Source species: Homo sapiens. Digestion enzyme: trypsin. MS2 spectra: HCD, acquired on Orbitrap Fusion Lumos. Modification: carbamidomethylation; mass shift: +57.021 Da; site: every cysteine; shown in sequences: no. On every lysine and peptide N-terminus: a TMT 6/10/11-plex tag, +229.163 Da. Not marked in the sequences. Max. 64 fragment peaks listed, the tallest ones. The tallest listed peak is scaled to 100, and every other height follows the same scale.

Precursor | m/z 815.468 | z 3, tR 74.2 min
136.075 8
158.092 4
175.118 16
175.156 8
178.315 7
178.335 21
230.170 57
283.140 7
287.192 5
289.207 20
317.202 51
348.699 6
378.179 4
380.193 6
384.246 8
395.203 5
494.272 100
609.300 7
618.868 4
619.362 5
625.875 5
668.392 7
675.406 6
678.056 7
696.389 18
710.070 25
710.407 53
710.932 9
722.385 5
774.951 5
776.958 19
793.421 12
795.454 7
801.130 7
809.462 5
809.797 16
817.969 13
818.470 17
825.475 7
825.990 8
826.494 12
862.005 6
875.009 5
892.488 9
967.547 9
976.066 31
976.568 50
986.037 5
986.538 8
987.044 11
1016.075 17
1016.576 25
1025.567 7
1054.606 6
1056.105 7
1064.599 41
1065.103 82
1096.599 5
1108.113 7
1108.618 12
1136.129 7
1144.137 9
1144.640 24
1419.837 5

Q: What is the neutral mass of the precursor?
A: It comes to 2443.382 Da, via (m/z − 1.00728) × 3.

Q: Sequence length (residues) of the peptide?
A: Residues: 19.

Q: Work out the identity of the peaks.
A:
mz,ion
494.27,y(4)
1065.10,y(18)²⁺ 13C
230.17,intact tag
710.41,y(18)³⁺ 13C
317.20,b(1)
976.57,b(15)²⁺ 13C
1064.60,y(18)²⁺
976.07,b(15)²⁺
1016.58,y(17)²⁺ 13C
710.07,y(18)³⁺
289.21,a(1)
776.96,b(11)²⁺
696.39,b(5)
1016.08,y(17)²⁺
175.12,y(1)
809.80,parent-NH3³⁺
793.42,y(7)
826.49,b(12)²⁺
892.49,y(8)
967.55,y(16)²⁺
136.08,immonium Y
609.30,y(5)
825.48,y(13)²⁺
283.14,internal PGQ
795.45,b(6)
668.39,a(5)
380.19,internal PPGQ
862.01,b(13)²⁺
875.01,y(14)²⁺
809.46,parent-H2O³⁺
395.20,y(3)
774.95,y(12)²⁺
722.39,y(6)
1419.84,y(11)
378.18,y(3)-NH3
158.09,y(1)-NH3

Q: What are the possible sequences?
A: SPPGQVTEAVKVAIDVGYR [0.99]